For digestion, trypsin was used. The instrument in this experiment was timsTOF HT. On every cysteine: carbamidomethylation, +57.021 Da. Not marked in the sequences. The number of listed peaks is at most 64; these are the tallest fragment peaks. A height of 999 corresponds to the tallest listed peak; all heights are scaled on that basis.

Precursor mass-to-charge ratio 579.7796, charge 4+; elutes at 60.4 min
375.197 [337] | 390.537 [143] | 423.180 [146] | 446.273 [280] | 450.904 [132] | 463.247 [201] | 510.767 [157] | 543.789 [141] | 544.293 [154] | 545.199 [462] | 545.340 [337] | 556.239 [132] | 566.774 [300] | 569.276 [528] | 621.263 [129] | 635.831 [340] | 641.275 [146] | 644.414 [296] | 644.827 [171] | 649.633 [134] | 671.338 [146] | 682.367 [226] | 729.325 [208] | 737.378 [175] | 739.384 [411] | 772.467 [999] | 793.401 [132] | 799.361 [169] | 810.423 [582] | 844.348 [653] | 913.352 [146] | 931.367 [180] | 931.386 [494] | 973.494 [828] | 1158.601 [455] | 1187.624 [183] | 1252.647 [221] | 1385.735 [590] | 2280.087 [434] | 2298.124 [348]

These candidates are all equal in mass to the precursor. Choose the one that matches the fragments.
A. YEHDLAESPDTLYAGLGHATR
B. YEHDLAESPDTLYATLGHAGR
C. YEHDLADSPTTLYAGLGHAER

The answer is C. Looking at matched b and y ions, we get 2 for A, 2 for B and 14 for C.

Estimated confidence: 99%
Ion assignments:
- y3, 375.197
- y10(2+), 543.789
- y10(2+)+i, 544.293
- b4, 545.199
- b10-18(2+), 556.239
- y5, 569.276
- y12-18(2+), 635.831
- y12(2+), 644.827
- y6, 682.367
- b6, 729.325
- y7, 739.384
- y8-17, 793.401
- y8, 810.423
- b7, 844.348
- b8-18, 913.352
- b8, 931.386
- y9, 973.494
- y11, 1187.624
- y13, 1385.735